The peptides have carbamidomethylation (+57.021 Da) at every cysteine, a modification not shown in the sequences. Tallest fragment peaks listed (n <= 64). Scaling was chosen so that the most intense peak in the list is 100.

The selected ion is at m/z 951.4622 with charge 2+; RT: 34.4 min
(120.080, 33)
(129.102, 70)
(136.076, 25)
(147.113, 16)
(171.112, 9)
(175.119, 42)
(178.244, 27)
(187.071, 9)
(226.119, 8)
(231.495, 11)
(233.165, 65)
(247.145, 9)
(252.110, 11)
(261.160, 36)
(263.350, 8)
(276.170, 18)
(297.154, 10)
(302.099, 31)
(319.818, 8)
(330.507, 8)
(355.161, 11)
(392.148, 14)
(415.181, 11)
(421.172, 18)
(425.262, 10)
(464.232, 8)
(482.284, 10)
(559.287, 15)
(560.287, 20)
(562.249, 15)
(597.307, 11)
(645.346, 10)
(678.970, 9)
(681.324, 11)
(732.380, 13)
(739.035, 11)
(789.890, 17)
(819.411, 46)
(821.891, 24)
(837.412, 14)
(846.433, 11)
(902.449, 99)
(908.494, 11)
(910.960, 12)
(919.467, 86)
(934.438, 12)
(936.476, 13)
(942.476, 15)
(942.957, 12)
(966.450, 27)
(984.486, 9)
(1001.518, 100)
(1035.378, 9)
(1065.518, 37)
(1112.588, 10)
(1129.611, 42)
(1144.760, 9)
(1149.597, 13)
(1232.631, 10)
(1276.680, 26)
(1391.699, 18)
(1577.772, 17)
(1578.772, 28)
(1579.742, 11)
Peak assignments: 120.08 -> immonium F, 136.08 -> immonium Y, 175.12 -> y1, 233.17 -> a2, 261.16 -> b2, 302.10 -> GED internal, 392.15 -> EDF internal, 415.18 -> LGED internal, 421.17 -> VM[+15.9949]SS internal, 425.26 -> y3, 482.28 -> y4, 562.25 -> b5, 597.31 -> y10 2+, 645.35 -> y5, 732.38 -> y6, 819.41 -> y7, 837.41 -> b7, 902.45 -> y8-CH4SO, 919.47 -> prec-CH4SO 2+, 936.48 -> b8, 942.96 -> prec-NH3 2+, 966.45 -> y8, 1001.52 -> y9-CH4SO, 1065.52 -> y9, 1129.61 -> y10-CH4SO, 1276.68 -> y11-CH4SO, 1391.70 -> y12-CH4SO, 1577.77 -> y14-CH4SO, 1578.77 -> y14-CH4SO M+1
Sequence: FLGEDFKVM[+15.9949]SSYGHIR (confidence 99%)
PTMs: oxidation on M9 | Elemental formula: C86H128N22O25S | Calculated mass: 1900.9142 Da | Mass error: -2.3 ppm | Intensity explained: 65% | Taxon: Prevotella intermedia | Order not shown by the fragments: F1-L2, G3-D5, H14-I15

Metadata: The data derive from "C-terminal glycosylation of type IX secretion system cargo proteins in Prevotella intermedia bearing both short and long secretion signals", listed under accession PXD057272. The origin of the sample is Prevotella intermedia ATCC 25611 = DSM 20706. The sample: strain: ATCC 25611; medium: brain-heart infusion and tryptic soy broth with hemin, vitamin K and cysteine; time: 24 h growth. The peptides come from proteins digested with trypsin. Recorded on Orbitrap Fusion Lumos.